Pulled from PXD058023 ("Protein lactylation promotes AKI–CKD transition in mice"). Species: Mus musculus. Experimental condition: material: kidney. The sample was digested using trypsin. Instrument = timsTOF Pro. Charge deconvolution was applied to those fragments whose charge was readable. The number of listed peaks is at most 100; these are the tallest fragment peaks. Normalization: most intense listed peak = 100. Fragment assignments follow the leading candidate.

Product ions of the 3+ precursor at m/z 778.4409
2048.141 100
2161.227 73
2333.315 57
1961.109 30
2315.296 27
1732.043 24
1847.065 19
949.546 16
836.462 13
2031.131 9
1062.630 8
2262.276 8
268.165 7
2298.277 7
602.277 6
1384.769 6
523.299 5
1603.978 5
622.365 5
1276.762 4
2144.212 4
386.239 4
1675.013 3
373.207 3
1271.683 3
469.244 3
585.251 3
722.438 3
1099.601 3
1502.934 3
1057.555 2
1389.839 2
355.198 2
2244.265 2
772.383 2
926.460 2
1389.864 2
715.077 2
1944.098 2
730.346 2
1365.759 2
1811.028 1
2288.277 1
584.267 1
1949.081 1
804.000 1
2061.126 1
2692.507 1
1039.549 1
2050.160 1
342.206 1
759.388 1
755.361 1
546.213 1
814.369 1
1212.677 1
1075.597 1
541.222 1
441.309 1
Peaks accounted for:
386.239 → y4
523.299 → y5 +H
622.365 → y6 +V
836.462 → y8 +DV
949.546 → y9 +L
1062.630 → y10 +L
1276.762 → y11 +K(hib)
1389.839 → y12 +L
1502.934 → y13 +I
1603.978 → y14 +T
1675.013 → y15 +A
1732.043 → y16 +G
1847.065 → y17 +D
1961.109 → y18 +N
2048.141 → y19 +S
2161.227 → y20 +I
2262.276 → y21 +T
373.207 → b4
602.277 → b6 +ND
1057.555 → b11
1271.683 → b12 +K(hib)
1384.769 → b13 +L
1811.028 → b17
1944.098 → y18-NH3
2031.131 → y19-NH3
2144.212 → y20-NH3
2244.265 → y21-H2O
268.165 → b3-H2O
355.198 → b4-H2O
469.244 → b5-H2O
584.267 → b6-H2O
585.251 → b6-NH3
926.460 → b10-H2O
1039.549 → b11-H2O
2333.315 → precursor
441.309 → int. ILK(hib)
Likeliest peptide: ATISNDGATILK(hib)LLDVVHPAAK (prob. 90%)
Modified residues: hydroxyisobutyrylation on K12 | Molecular formula: C104H177N27O33 | Backbone bonds with an ion: 17 of 21 | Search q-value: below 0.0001 | Protein: T-complex protein 1 subunit eta (Cct7, P80313) | Protein positions: 56-77 | Residues whose order the peaks leave open: D15-V16, P19-K22